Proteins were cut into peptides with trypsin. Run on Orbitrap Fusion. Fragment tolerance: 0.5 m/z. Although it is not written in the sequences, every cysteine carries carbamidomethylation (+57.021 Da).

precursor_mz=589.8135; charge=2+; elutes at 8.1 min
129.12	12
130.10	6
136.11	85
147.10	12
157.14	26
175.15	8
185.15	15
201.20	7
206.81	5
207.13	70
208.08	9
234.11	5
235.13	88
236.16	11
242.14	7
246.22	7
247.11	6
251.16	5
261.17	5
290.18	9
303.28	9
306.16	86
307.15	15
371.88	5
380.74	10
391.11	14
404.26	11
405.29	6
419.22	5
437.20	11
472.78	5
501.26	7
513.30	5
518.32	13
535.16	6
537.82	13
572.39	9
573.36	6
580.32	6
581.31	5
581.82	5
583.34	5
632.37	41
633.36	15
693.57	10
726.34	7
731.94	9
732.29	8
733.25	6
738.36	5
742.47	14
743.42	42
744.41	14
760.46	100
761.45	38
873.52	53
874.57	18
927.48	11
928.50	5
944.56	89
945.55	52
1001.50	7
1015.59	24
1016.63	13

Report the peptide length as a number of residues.
11 residues.

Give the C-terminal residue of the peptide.
K, lysine.

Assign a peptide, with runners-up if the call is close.
YAAIQNNTGVK, 0.99

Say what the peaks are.
760.46 (y7), 944.56 (y9), 235.13 (b2), 306.16 (b3), 207.13 (a2), 873.52 (y8), 945.55 (y9 M+1), 743.42 (y7-NH3), 632.37 (y6), 761.45 (y7 M+1), 1015.59 (y10), 874.57 (y8 M+1), 633.36 (y6 M+1), 742.47 (y7-H2O), 744.41 (y7-NH3 M+1), 518.32 (y5), 1016.63 (y10 M+1), 147.10 (y1), 129.12 (y1-H2O), 437.20 (y8^2), 404.26 (y4), 927.48 (y9-NH3), 380.74 (y7^2), 303.28 (y3), 501.26 (y5-NH3), 246.22 (y2), 419.22 (b4), 472.78 (y9^2), 928.50 (y9-NH3 M+1)

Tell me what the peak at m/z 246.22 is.
Ion: y2. m/z: 246.22. Corresponds to the last 2 residues (VK), charge 1+.